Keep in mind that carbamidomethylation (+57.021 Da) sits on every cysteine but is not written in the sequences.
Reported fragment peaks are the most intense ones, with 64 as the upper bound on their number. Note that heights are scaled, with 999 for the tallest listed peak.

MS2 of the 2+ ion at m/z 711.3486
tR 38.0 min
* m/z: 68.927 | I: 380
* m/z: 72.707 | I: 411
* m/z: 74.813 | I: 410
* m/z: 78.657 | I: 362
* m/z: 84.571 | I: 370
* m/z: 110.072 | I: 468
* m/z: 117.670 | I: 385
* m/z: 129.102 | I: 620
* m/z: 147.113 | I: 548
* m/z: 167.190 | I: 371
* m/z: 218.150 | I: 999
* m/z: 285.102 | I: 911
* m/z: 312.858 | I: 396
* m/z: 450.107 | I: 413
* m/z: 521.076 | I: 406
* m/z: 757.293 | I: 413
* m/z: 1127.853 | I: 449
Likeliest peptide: HM[+15.9949]YHTLYLEAK
Match probability: 90%
Modifications: oxidation on M2
Formula: C65H96N16O18S
Precursor error: +1.2 ppm
Explained intensity: 43%
Backbone bonds with an ion: 3 of 10
Species: Cryptococcus neoformans
Residues the ladder does not order: H1-M2, Y3-E9
Interpreted peaks: 110.072: imm(H) | 129.102: y(1)-18 | 147.113: y(1) | 218.150: y(2) | 285.102: b(2)

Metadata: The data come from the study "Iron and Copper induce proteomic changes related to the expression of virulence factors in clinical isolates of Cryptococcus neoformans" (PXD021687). The biological source of the sample is Cryptococcus neoformans VNI. Cells were broken by bead beating in lysis buffer and the cytoplasmic extract was cleaned on a concentrator gel. Proteins were reduced, alkylated and digested in-gel with trypsin. Label-free nanoLC-MS/MS was run on an EASY-nLC1000 with a Q Exactive HF. The digest was prepared with trypsin. For these measurements the instrument was Q Exactive HF.